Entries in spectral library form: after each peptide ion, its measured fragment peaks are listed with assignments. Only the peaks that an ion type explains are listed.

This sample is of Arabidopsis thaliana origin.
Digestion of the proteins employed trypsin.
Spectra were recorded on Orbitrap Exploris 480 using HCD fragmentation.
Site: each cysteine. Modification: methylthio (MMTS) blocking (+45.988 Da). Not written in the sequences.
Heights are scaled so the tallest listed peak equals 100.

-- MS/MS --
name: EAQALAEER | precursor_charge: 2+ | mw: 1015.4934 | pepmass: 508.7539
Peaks
688.364(100%) [y6]
504.242(96%) [y4]
311.136(82%) [b3-H2O]
617.327(74%) [y5]
399.710(37%) [y7-H2O++]
304.162(31%) [y2]
816.423(31%) [y7]
183.077(31%) [b2-H2O]
175.119(30%) [y1]
382.173(27%) [b4-H2O]
200.104(26%) [AQ internal]
433.205(24%) [y3]
173.093(24%) [a2]
799.396(16%) [y7-NH3]
329.147(15%) [b3]
201.087(12%) [b2]
Conf.: 99%

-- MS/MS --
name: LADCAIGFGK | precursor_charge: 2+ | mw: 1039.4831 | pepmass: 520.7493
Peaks
157.134(100%) [a2]
408.225(58%) [y4]
856.371(56%) [y8]
185.129(50%) [b2]
927.409(40%) [y9]
129.103(27%) [y1-H2O]
120.081(22%) [imm. F]
741.342(21%) [y7]
336.069(21%) [ADC internal]
204.135(21%) [y2]
147.113(19%) [y1]
351.205(18%) [y3]
592.348(14%) [y6]
300.156(13%) [b3]
130.087(12%) [y1-NH3]
407.108(9%) [ADCA internal]
143.118(7%) [IG-CO internal]
171.113(6%) [IG internal]
186.124(6%) [y2-H2O]
Conf.: 99%

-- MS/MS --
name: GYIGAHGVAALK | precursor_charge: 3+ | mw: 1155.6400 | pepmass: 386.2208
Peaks
136.076(100%) [imm. Y]
193.098(97%) [a2]
129.103(77%) [y1-H2O]
147.113(48%) [y1]
130.087(47%) [y1-NH3]
412.243(40%) [y9++]
348.215(33%) [y7++]
558.363(22%) [y6]
468.786(15%) [y10++]
260.198(12%) [y2]
171.113(11%) [IG internal]
221.093(9%) [b2]
695.421(7%) [y7]
383.734(7%) [y8++]
823.480(7%) [y9]
323.147(7%) [GAHG internal]
Conf.: 99%